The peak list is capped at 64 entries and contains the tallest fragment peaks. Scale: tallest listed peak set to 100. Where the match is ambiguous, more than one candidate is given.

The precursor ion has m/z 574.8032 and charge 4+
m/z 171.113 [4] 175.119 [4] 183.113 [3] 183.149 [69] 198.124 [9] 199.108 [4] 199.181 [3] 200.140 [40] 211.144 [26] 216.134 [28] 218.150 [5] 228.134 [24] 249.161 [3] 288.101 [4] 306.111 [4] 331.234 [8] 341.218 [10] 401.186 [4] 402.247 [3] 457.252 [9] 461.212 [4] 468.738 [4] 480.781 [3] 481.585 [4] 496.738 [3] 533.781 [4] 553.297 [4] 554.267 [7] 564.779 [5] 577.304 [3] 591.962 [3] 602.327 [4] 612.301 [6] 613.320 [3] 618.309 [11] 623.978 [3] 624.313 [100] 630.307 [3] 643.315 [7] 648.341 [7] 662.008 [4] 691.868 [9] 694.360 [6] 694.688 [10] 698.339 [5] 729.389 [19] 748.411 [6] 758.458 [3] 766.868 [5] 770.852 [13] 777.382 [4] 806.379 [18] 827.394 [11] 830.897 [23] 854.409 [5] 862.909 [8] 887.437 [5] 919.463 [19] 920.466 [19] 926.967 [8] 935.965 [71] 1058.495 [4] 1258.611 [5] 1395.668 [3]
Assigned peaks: y2 (218.150), y3 (331.234), y5 (577.304), y6 (648.341), y7 (777.382), y10 (1058.495), y12 (1258.611), y13 (1395.668), y13²⁺ (698.339), y14²⁺ (766.868), y16²⁺ (830.897), y16³⁺ (554.267), y17²⁺ (887.437), y17³⁺ (591.962), y18²⁺ (935.965), y18³⁺ (624.313), y19³⁺ (662.008), y20³⁺ (694.360), b2 (216.134), y2-H2O (200.140), y18-H2O²⁺ (926.967), b2-H2O (198.124), b2-NH3 (199.108), internal IG (171.113), internal PI-CO (183.149), internal PI (211.144), internal PIGAHH (613.320), y20³⁺ iso1 (694.688)
Top hit: SKPIPIGAHHTVSGHEAMDLAK 99%
Mods: none
Precursor error: +1.9 ppm
Explained intensity: 64%
Cleavages seen: 14 of 21
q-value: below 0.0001
Residues whose order the peaks leave open: S1-K2, G7-A8, T11-V12, S13-H15, M18-D19, A21-K22

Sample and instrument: The sample comes from Drosophila melanogaster. Conditions of this sample: strain: S2R+; material: cells; genotype: control knockdown (lacZ dsRNA). enzyme=trypsin. Fragmentation by HCD; spectra measured on Q Exactive Plus.